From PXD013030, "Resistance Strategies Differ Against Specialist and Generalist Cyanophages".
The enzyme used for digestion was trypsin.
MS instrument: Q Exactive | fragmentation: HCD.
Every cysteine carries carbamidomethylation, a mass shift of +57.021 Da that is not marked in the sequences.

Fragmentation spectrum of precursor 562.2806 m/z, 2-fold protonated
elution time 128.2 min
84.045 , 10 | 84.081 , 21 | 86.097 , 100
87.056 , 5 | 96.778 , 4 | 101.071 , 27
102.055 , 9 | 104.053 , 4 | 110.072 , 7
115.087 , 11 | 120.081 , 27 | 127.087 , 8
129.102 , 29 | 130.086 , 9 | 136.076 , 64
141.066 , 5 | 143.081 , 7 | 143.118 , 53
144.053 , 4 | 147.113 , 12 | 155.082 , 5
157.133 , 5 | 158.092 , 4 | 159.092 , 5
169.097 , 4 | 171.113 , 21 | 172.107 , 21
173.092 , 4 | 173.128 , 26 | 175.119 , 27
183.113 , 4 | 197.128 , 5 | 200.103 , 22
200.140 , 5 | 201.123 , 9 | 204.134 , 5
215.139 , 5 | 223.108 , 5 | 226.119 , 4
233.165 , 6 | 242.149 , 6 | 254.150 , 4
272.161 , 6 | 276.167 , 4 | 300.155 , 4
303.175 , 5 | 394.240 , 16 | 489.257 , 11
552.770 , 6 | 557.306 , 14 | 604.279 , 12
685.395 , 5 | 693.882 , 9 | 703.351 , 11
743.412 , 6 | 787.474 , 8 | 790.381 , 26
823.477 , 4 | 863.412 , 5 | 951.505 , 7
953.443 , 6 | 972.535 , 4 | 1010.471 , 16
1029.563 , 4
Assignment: LGYSVDWQR, 99%
Backbone bonds with an ion: 8 of 8 | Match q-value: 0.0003 | Neutral mass: 1122.547 Da | Order not fixed by the main ion series: none
What each peak is:
84.05  imm(Q-NH3)
86.10  imm(L/I)
101.07  imm(Q)
136.08  imm(Y)
143.12  a(2)
158.09  y(1)-NH3
159.09  imm(W)
171.11  b(2)
175.12  y(1)
303.18  y(2)
489.26  y(3)
604.28  y(4)
703.35  y(5)
790.38  y(6)
953.44  y(7)
1010.47  y(8)